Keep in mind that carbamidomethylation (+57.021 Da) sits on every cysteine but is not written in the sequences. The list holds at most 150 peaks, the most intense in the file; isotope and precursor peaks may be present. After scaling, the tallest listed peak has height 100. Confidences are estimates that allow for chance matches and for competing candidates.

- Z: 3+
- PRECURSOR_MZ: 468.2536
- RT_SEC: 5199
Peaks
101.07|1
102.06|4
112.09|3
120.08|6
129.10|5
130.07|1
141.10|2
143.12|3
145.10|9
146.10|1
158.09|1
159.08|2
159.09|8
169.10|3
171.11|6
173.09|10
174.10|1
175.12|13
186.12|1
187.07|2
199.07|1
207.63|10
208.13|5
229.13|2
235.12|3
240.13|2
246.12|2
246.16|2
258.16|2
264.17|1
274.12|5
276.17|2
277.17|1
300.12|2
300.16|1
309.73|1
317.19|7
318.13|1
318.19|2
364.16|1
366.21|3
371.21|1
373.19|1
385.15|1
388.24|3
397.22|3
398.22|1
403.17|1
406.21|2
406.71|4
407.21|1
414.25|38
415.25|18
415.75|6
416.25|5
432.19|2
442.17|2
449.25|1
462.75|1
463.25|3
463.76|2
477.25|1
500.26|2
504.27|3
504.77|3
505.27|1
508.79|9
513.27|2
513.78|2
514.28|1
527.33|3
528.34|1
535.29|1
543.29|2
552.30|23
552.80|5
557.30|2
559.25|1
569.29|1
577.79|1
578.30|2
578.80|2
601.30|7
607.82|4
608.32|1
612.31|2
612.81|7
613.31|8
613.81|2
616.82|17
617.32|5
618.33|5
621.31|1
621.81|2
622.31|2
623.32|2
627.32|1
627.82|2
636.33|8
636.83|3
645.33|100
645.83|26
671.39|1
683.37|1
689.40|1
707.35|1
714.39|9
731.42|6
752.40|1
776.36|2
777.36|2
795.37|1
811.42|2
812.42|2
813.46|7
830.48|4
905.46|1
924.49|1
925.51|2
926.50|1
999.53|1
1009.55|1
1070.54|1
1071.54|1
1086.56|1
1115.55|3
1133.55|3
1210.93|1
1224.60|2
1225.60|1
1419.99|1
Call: IGESWVITEGRR (confidence 0.99)
Modifications: none
Mass error: +1.8 ppm
Bond coverage: 8 of 11
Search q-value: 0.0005
Source protein: Cytochrome c oxidase subunit 26, mitochondrial (COX26, Q2V2P9)
Protein positions: 24-35
Protein's organism: Saccharomyces cerevisiae
Neutral mass: 1401.739 Da
Order not fixed by the main ion series: I7-E9, G10-R11
Matched peaks:
y1 +R	175.12
y3 +GR	388.24
y6 +ITE	731.42
y6^2	366.21
y7 +V	830.48
y8^2 +W	508.79
y9^2 +S	552.30
y10^2 +E	616.82
y11^2 +G	645.33
b2 +IG	171.11
y1-17	158.09
y3-17	371.21
y4-17	500.26
y5-17	601.30
y6-17	714.39
y7-17	813.46
y8-17	999.53
y9-17	1086.56
y9-18^2	543.29
y10-18^2	607.82
y11-18^2	636.33
a2	143.12
GE-28 internal	159.08
GE internal	187.07
SWV internal	373.19
Imm-E	102.06
Imm-R-17	112.09
Imm-W	159.09
y9^2 isotope	552.80
y10-18^2 isotope	608.32
y10^2 isotope	617.32
y11-18^2 isotope	636.83
y11^2 isotope	645.83
Probable co-eluting peptide: TAFKPHELTESVLPAAR [z=4] - b2 173.09, y2 246.16, y3 317.19, y4 414.25, y5 527.33, b8 924.49

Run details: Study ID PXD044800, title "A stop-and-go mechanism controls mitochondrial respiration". Sampled organism(s): Saccharomyces cerevisiae. Digested with trypsin. Source instrument: Orbitrap Exploris 480.